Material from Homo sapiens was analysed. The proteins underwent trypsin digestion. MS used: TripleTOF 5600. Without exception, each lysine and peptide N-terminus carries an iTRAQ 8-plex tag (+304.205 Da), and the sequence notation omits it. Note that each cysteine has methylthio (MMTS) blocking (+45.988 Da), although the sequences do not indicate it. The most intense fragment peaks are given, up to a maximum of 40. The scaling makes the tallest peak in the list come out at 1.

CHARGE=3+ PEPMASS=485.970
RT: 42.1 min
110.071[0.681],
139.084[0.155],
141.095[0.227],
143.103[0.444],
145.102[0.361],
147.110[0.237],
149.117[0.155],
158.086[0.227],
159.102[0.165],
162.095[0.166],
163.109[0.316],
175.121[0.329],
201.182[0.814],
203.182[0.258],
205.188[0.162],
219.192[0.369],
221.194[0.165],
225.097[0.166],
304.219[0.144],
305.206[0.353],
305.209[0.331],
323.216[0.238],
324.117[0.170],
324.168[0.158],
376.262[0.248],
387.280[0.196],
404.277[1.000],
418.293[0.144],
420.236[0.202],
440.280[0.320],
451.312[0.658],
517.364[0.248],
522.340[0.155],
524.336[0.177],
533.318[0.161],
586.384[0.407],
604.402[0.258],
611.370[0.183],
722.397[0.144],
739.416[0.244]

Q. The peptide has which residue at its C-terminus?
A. Arginine (R).

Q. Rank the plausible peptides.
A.
1. VLSIQSHVIR [99%]

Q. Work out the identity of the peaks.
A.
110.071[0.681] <imm(H)>,
139.084[0.155] <?>,
141.095[0.227] <?>,
143.103[0.444] <?>,
145.102[0.361] <?>,
147.110[0.237] <?>,
149.117[0.155] <?>,
158.086[0.227] <?>,
159.102[0.165] <?>,
162.095[0.166] <?>,
163.109[0.316] <?>,
175.121[0.329] <y1>,
201.182[0.814] <?>,
203.182[0.258] <?>,
205.188[0.162] <?>,
219.192[0.369] <?>,
221.194[0.165] <?>,
225.097[0.166] <?>,
304.219[0.144] <?>,
305.206[0.353] <?>,
305.209[0.331] <?>,
323.216[0.238] <?>,
324.117[0.170] <?>,
324.168[0.158] <internal SHV>,
376.262[0.248] <?>,
387.280[0.196] <y3>,
404.277[1.000] <b1>,
418.293[0.144] <?>,
420.236[0.202] <?>,
440.280[0.320] <?>,
451.312[0.658] <?>,
517.364[0.248] <b2>,
522.340[0.155] <?>,
524.336[0.177] <y4>,
533.318[0.161] <?>,
586.384[0.407] <b3-H2O>,
604.402[0.258] <b3>,
611.370[0.183] <y5>,
722.397[0.144] <y6-NH3>,
739.416[0.244] <y6>